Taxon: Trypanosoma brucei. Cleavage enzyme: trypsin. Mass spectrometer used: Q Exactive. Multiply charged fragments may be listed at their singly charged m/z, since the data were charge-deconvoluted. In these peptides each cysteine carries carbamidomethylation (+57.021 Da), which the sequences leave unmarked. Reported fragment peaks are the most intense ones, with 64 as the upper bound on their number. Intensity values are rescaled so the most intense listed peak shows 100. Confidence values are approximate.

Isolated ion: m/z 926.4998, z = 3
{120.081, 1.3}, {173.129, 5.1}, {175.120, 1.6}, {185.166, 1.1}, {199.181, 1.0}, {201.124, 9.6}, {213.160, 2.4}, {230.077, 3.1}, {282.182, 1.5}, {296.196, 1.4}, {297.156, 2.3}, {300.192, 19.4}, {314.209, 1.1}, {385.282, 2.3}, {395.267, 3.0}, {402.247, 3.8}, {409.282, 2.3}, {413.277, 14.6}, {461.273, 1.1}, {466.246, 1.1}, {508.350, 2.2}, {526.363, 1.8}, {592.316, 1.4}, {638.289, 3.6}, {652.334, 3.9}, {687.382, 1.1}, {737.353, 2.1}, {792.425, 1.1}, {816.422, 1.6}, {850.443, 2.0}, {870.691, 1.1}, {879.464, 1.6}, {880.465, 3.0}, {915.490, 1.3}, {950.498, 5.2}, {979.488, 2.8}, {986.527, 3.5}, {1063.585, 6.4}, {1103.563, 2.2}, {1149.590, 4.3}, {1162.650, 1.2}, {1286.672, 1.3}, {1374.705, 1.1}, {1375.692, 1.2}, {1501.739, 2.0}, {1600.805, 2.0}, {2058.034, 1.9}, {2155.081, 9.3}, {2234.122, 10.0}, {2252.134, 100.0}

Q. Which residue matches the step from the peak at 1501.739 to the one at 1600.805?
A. The separation is 99.066, consistent with valine (V) at residue mass 99.068.

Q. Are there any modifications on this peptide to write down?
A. No modification to report.

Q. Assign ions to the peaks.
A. 173.129 a2, 175.120 y1, 185.166 internal VL-CO, 201.124 b2, 213.160 internal VL, 230.077 internal DN, 282.182 b3-H2O, 300.192 b3, 385.282 a4, 395.267 b4-H2O, 402.247 y3, 413.277 b4, 508.350 b5-H2O, 526.363 b5, 687.382 y6, 816.422 y7, 915.490 y8, 986.527 y9, 1149.590 y10, 1501.739 y13, 1600.805 y14, 2058.034 y19, 2155.081 y20, 2234.122 y21-H2O, 2252.134 y21

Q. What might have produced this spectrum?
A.
#1 TVVLIPPATLGDVNTHYAVEVADNLR 99%

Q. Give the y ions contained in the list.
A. y1, y3, y6, y7, y8, y9, y10, y13, y14, y19, y20 and y21.

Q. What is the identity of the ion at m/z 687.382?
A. m/z 687.382: y6, the last 6 residues (VADNLR), charge 1+.

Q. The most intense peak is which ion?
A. That peak, m/z 2252.134, is y21: the last 21 residues (PPATLGDVNTHYAVEVADNLR), charge 1+.

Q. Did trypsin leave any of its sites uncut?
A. No missed sites.